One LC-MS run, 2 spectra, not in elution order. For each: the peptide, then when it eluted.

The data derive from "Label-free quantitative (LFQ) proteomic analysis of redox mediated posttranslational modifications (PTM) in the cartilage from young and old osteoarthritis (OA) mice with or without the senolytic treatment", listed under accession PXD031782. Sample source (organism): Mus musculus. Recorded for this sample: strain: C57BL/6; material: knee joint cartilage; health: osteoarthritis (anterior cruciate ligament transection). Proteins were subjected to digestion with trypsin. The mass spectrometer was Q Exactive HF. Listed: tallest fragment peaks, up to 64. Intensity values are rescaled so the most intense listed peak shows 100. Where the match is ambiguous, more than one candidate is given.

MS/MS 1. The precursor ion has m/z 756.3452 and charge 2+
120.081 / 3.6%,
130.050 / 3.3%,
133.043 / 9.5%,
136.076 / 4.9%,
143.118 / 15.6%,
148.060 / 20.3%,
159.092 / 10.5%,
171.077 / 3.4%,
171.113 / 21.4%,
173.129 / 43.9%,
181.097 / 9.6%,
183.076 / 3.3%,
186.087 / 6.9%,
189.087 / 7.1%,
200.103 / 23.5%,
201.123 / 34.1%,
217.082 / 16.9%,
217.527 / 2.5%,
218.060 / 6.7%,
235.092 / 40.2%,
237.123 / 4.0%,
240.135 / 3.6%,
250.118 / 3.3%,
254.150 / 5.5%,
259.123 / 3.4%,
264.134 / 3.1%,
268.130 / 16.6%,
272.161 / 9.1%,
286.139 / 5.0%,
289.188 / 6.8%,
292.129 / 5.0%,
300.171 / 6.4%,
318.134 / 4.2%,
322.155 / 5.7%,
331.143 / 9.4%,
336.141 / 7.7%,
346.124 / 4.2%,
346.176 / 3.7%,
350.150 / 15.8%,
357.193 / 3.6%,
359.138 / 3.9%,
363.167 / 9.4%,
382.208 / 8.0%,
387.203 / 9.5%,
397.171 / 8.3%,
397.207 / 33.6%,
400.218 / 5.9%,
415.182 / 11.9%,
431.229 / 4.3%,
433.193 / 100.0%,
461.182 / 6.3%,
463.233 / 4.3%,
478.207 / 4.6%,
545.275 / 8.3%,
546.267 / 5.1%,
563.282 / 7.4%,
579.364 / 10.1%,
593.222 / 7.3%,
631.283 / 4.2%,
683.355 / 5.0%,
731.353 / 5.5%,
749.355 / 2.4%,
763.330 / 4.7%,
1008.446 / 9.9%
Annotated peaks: 433.193 y4+, 173.129 a2+, 235.092 y2+, 201.123 b2+, 200.103 AQ internal, 171.113 LG internal, 148.060 y1+, 217.082 y2-H2O+, 268.130 PTS-H2O internal, 350.150 YW internal, 143.118 LG-CO internal, 415.182 y4-H2O+, 159.092 imm. W, 133.043 imm. C(cam), 331.143 LGC[Carbamidomethyl] internal, 363.167 AQY internal, 272.161 b3+, 545.275 b5-H2O+, 382.208 b4-H2O+, 336.141 y3+, 563.282 b5+, 593.222 y5+, 189.087 TS internal, 218.060 GC[Carbamidomethyl] internal, 300.171 WL internal, 400.218 b4+, 322.155 YW-CO internal, 731.353 b6-H2O+, 254.150 b3-H2O+, 286.139 PTS internal, 292.129 QY internal, 136.076 imm. Y, 763.330 y7+, 478.207 QYW internal, 463.233 YWL internal, 359.138 C[Carbamidomethyl]PT internal, 357.193 WLG internal, 171.077 TS-H2O internal, 130.050 y1-H2O+, 264.134 QY-CO internal, 749.355 b6+
Putative peptide: SIAQYWLGC[Carbamidomethyl]PTSE
Reliability: near certain
tR = 47.6 min

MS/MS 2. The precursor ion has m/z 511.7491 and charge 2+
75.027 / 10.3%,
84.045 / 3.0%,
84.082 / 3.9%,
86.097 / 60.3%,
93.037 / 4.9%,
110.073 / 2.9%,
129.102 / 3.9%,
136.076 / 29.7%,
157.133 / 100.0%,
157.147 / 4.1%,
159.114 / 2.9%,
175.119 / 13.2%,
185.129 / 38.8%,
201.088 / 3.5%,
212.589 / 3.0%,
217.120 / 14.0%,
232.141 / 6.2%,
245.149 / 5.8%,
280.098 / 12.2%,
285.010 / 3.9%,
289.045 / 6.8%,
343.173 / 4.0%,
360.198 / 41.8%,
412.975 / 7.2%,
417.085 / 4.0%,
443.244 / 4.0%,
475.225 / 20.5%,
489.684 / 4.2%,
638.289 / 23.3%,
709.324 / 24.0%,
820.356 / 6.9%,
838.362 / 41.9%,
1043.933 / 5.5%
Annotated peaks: 157.133 a2+, 86.097 imm. L/I, 838.362 y7+, 360.198 y3+, 185.129 b2+, 136.076 imm. Y, 709.324 y6+, 638.289 y5+, 475.225 y4+, 175.119 y1+, 820.356 y7-H2O+, 232.141 y2+, 343.173 y3-NH3+, 201.088 EA internal, 84.045 imm. E-H2O
Putative peptide: AIEAYN[Deamidated]QGR
Reliability: near certain
tR = 14.9 min